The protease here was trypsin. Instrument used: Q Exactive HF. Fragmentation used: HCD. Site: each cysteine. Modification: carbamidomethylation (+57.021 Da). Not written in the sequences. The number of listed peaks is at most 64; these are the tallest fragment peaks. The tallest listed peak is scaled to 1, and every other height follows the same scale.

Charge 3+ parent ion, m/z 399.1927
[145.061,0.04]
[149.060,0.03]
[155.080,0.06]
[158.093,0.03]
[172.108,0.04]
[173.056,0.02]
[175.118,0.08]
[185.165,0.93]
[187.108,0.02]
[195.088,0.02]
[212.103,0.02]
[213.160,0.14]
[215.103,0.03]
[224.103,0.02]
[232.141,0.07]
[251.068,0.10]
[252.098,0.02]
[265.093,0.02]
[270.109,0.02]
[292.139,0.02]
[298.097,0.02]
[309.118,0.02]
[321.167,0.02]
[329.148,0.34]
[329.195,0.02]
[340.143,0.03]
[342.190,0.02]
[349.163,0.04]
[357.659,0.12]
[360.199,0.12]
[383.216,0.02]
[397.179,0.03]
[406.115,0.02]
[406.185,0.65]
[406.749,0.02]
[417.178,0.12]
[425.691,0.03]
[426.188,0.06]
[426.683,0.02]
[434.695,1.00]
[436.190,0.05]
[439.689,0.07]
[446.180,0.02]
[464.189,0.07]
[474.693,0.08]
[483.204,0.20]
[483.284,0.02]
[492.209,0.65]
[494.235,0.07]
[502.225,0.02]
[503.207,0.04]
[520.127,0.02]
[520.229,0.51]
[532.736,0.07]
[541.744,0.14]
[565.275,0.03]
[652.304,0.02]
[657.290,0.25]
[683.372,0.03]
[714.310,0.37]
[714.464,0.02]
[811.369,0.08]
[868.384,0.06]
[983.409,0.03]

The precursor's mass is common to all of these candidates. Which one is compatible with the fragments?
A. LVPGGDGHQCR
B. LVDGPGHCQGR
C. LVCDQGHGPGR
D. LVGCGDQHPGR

B - LVDGPGHCQGR. Series b and y, matched ions: 7 for A, 16 for B, 7 for C and 7 for D.

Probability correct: 0.99
Assignments:
internal DG-CO	145.061
internal GP	155.080
y1-NH3	158.093
internal DG	173.056
y1	175.118
a2	185.165
internal VD-CO	187.108
internal GH	195.088
internal GPG	212.103
b2	213.160
internal VD	215.103
y2	232.141
internal DGP	270.109
internal PGH	292.139
internal HC	298.097
y5++	329.148
y3-H2O	342.190
internal GPGH	349.163
y6++	357.659
y3	360.199
y7++	406.185
y8++	434.695
y9-H2O++	483.204
y9++	492.209
b10-H2O++	502.225
y4-NH3	503.207
y4	520.229
y10-H2O++	532.736
y10++	541.744
y5	657.290
y6	714.310
y7	811.369
y8	868.384
y9	983.409